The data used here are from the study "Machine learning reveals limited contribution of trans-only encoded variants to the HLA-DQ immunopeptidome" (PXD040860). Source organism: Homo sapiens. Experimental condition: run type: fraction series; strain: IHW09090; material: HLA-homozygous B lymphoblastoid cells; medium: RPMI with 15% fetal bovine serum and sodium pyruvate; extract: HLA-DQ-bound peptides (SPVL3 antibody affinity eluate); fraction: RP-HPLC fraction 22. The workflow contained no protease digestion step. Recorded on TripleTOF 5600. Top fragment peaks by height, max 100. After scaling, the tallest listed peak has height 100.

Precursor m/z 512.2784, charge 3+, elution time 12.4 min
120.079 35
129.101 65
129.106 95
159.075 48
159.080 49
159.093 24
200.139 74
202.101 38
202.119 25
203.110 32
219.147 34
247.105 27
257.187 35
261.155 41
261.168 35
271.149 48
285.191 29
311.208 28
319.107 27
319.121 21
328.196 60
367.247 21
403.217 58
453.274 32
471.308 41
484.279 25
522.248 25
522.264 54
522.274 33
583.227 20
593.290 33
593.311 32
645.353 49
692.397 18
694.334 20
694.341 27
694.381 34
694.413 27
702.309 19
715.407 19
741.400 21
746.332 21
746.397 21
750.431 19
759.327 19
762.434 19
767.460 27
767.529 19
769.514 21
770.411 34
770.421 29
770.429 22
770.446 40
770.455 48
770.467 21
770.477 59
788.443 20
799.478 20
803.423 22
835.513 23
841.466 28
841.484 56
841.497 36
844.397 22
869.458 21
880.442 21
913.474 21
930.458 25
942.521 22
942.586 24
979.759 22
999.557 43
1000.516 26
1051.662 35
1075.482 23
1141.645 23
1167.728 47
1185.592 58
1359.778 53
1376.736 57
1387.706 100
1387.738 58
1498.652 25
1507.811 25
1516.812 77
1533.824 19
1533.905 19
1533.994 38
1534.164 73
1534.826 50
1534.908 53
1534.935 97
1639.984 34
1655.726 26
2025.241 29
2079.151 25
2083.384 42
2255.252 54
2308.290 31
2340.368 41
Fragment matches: 522.264 is y4, 593.290 is y5, 694.341 is y6, 1376.736 is y13, 159.075 is b2, 770.446 is b8, 841.484 is b9, 942.521 is b10, 1141.645 is b12, 1387.738 is b14, 694.381 is b14 2+, 453.274 is b5-H2O, 202.119 is a3
Possible peptides:
* SAAKILADATAKM(+15.99)VE [probable, 90%]
Modifications: oxidation on M13 | Chemical formula: C65H115N17O23S | Theoretical neutral mass: 1533.8072 Da | Precursor error: +4.0 ppm | Backbone bonds with an ion: 7 of 14 | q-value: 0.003 | Taxon: Homo sapiens | Measured neutral mass: 1533.813 Da | Order not shown by the fragments: S1-A2, A3-D8, M13-V14